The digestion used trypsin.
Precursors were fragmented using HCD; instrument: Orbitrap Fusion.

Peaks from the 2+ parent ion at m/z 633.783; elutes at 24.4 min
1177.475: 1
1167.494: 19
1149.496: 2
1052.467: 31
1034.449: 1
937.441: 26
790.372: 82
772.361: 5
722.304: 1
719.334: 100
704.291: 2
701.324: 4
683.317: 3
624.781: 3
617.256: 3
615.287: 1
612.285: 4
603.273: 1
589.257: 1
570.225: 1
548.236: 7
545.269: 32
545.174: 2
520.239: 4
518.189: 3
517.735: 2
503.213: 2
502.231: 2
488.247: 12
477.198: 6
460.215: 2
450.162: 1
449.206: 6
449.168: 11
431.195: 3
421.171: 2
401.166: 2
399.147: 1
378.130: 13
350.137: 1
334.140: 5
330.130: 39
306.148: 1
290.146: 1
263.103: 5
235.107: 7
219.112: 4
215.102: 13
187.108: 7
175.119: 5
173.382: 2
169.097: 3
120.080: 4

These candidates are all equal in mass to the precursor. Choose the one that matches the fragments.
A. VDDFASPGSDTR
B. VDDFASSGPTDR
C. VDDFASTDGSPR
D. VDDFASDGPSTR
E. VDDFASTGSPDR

B; VDDFASSGPTDR.

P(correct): 99%
Ions assigned: 719.334 y7; 790.372 y8; 330.130 b3; 545.269 y5; 1052.467 y10; 937.441 y9; 1167.494 y11; 215.102 b2; 378.130 int(DDF); 488.247 y4; 449.168 int(DDFA); 548.236 b5; 235.107 int(DF-CO); 187.108 a2; 449.206 a4; 477.198 b4; 175.119 y1; 263.103 int(DF); 772.361 y8-H2O; 334.140 int(DFA); 520.239 a5; 701.324 y7-H2O; 120.080 imm(F); 219.112 int(FA); 624.781 prec-H2O 2+; 617.256 b6-H2O; 517.735 y10-H2O 2+; 460.215 y9-H2O 2+; 704.291 b7-H2O; 421.171 int(DFAS); 1034.449 y10-H2O; 722.304 b7; 306.148 int(FAS); 290.146 y2